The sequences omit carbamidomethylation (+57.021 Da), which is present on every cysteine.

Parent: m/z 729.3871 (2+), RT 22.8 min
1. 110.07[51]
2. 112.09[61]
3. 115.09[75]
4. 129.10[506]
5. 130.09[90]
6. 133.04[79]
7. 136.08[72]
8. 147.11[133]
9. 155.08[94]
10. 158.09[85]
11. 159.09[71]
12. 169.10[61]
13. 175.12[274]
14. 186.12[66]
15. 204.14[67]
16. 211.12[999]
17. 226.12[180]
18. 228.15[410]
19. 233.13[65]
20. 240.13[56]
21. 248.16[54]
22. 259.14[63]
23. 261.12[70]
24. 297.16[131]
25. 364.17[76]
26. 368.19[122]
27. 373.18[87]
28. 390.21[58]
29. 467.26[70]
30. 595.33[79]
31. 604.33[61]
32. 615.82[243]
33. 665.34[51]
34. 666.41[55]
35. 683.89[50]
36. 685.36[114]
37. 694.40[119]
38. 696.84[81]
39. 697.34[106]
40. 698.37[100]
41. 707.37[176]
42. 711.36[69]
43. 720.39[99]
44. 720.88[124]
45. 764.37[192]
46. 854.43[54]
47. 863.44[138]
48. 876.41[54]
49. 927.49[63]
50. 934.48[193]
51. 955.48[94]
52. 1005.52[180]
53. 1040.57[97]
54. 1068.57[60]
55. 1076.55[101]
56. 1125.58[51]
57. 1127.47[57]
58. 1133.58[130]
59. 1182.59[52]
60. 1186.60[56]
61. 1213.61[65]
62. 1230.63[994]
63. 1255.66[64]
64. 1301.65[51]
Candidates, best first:
1. ARPGAAAVCTLGGTR	firm, 99%
Mods: only the fixed ones; Calculated monoisotopic mass: 1456.7569 Da; Mass error: +1.9 ppm; Bonds covered: 13 of 14; Observed mass: 1456.760 Da
What each peak is: imm. R-NH3 = 112.09 | imm. C(cam) = 133.04 | PG internal = 155.08 | y(1)-NH3+ = 158.09 | y(1)+ = 175.12 | b(2)-NH3+ = 211.12 | PGA internal = 226.12 | b(2)+ = 228.15 | y(2)-NH3+ = 259.14 | PGAA internal = 297.16 | PGAAA internal = 368.19 | y(4)-NH3+ = 373.18 | y(4)+ = 390.21 | PGAAAV internal = 467.26 | b(7)+ = 595.33 | y(6)+ = 604.33 | y(13)++ = 615.82 | a(8)+ = 666.41 | y(14)-NH3++ = 685.36 | b(8)+ = 694.40 | parent-H2O++ = 720.39 | parent-NH3++ = 720.88 | y(7)+ = 764.37 | b(9)+ = 854.43 | y(8)+ = 863.44 | a(10)+ = 927.49 | y(9)+ = 934.48 | b(10)+ = 955.48 | y(10)+ = 1005.52 | a(11)+ = 1040.57 | b(11)+ = 1068.57 | y(11)+ = 1076.55 | b(12)+ = 1125.58 | y(12)+ = 1133.58 | b(13)+ = 1182.59 | y(13)-NH3+ = 1213.61 | y(13)+ = 1230.63

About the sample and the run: Experimental condition: run type: standard. The fragments were produced by HCD. Origin: chemical peptide synthesis.